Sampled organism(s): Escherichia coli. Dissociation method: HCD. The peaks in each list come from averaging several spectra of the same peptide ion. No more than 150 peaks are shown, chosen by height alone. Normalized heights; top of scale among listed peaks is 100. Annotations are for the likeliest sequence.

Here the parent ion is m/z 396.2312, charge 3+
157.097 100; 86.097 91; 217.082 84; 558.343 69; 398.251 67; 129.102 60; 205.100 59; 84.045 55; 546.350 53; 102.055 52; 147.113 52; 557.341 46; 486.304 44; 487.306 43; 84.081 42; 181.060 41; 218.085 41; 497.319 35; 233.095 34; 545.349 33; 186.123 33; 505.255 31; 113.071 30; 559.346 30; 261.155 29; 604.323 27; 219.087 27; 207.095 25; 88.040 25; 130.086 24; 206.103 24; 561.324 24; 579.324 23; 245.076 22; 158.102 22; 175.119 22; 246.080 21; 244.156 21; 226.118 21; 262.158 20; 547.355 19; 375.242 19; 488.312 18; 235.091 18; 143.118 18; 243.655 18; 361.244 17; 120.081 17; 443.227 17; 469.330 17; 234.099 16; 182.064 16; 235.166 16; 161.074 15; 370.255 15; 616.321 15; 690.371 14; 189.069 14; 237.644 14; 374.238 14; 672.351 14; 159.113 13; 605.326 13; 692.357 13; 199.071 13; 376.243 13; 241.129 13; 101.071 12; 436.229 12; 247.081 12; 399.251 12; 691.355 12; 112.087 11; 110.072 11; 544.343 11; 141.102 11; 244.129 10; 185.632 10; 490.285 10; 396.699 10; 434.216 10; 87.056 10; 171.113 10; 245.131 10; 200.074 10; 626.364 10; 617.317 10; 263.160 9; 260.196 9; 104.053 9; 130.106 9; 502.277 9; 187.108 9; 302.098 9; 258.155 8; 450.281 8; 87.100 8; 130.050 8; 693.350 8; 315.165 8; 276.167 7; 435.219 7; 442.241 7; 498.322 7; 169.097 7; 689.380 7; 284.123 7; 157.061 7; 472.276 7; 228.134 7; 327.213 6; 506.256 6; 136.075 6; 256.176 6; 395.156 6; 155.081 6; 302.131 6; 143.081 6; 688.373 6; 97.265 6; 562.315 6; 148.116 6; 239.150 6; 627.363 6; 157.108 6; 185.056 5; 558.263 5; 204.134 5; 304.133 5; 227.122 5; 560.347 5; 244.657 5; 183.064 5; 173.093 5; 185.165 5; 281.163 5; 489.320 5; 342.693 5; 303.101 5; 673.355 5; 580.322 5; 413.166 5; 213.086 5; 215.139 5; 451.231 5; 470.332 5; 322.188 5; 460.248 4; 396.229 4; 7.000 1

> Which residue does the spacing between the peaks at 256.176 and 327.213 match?
It works out to 71.037, which fits alanine (A) (residue mass 71.037).

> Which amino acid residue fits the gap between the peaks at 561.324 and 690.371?
Gap: 129.047 | Match: glutamate (E) | Residue mass: 129.043

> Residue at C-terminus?
Residue: lysine (K).

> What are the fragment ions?
147.113 y_1, 260.196 y_2, 361.244 y_3, 490.285 y_4, 561.324 y_5, 281.163 y_5²⁺, 690.371 y_6, 256.176 b_2, 327.213 b_3, 398.251 b_4, 497.319 b_5, 626.364 b_6, 129.102 y_1-H2O, 130.086 y_1-NH3, 472.276 y_4-H2O, 672.351 y_6-H2O, 239.150 b_2-NH3, 120.081 b_2-NH3²⁺, 370.255 a_4, 469.330 a_5, 396.229 parent³⁺, 84.045 imm. E-H2O, 84.081 imm. K-NH3, 86.097 imm. L/I, 102.055 imm. E, 112.087 imm. R-NH3, 87.100 imm. L/I M+1, 130.106 y_1-H2O M+1, 148.116 y_1 M+1, 399.251 b_4 M+1, 470.332 a_5 M+1, 498.322 b_5 M+1, 627.363 b_6 M+1, 673.355 y_6-H2O M+1

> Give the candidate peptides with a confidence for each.
VRAAVEAETLK
Reliability: near certain, 99%
Other possibilities: nothing close

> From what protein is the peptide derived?
Oxidoreductase YdhF (ydhF, P76187), residues 269 to 279.

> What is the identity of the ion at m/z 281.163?
m/z: 281.163 | Ion: y_5²⁺ | Description: the last 5 residues (AETLK), charge 2+